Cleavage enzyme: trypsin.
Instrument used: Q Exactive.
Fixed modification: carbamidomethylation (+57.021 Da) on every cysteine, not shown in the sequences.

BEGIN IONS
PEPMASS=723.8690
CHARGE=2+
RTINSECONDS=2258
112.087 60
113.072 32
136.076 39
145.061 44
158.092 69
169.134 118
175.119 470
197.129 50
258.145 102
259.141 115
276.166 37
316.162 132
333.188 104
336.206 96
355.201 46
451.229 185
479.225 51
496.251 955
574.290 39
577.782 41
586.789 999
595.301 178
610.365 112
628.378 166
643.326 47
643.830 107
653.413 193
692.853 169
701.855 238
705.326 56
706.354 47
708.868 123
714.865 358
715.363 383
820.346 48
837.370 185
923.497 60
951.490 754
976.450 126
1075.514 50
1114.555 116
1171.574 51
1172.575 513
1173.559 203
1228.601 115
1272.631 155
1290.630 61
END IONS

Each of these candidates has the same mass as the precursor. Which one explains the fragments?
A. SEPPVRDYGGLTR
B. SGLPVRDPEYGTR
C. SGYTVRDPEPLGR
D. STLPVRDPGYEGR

Candidate B, SGLPVRDPEYGTR.

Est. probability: 0.99
Matched peaks:
  586.789 y10-NH3^2
  496.251 y4
  951.490 b9
  1172.575 y10-NH3
  175.119 y1
  715.363 precursor-NH3^2
  714.865 precursor-H2O^2
  837.370 y7
  595.301 y10^2
  1272.631 b12
  316.162 y3-NH3
  976.450 y8-NH3
  169.134 int(PV-CO)
  1114.555 b10
  259.141 y2-NH3
  610.365 b6
  333.188 y3
  258.145 b3
  158.092 y1-NH3
  923.497 a9
  112.087 Imm-R-NH3
  705.326 y6-NH3
  1171.574 b11
  479.225 y4-NH3
  1075.514 y9-NH3
  197.129 int(PV)
  820.346 y7-NH3
  643.326 y11-NH3^2
  355.201 b4
  145.061 b2
  577.782 b11-NH3^2
  136.076 Imm-Y
  276.166 y2